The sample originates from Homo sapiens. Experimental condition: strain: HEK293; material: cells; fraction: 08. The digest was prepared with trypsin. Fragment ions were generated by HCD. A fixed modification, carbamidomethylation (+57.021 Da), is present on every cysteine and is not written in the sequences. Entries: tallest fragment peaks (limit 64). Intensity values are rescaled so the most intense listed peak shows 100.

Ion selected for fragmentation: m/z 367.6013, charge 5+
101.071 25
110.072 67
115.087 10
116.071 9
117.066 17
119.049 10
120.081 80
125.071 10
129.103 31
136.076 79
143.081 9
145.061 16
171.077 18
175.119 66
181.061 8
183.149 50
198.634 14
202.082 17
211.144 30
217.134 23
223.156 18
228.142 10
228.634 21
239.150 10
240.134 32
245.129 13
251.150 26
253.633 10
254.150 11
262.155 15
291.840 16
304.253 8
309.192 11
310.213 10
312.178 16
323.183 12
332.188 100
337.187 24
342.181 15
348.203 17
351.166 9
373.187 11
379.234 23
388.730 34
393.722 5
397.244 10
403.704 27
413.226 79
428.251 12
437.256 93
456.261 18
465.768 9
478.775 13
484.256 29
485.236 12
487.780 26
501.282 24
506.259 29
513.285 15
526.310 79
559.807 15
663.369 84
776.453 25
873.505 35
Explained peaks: y1 +R (175.119) | y2 +H (312.178) | y3 +T (413.226) | y4 +L (526.310) | y5 +H (663.369) | y5(2+) (332.188) | y6 +L (776.453) | y6(2+) (388.730) | y7 +P (873.505) | y7(2+) (437.256) | y7(3+) (291.840) | y8(2+) +T (487.780) | y10(2+) +GS (559.807) | b4 (501.282) | y5-H2O(2+) (323.183) | y7-H2O(2+) (428.251) | y8-H2O(2+) (478.775) | b2-H2O (239.150) | b2-NH3 (240.134) | b2-H2O(2+) (120.081) | b3-NH3 (337.187) | b4-NH3 (484.256) | a1 (101.071) | int. SG-CO (117.066) | int. SG (145.061) | int. PL-CO (183.149) | int. PL (211.144) | int. PF-CO (217.134) | int. LH-CO (223.156) | int. PF (245.129) | int. LH (251.150) | int. PLH (348.203) | int. PFQ (373.187) | imm. H (110.072)
Rank 1: QKPFQSGSTPLHLTHR
Est. probability: 99%
Calculated mass: 1832.9646 Da | Share of listed intensity explained: 72% | Backbone bonds with an ion: 10 of 15 | Protein: WD repeat and HMG-box DNA-binding protein 1 (WDHD1, O75717) | Precursor neutral mass: 1832.970 Da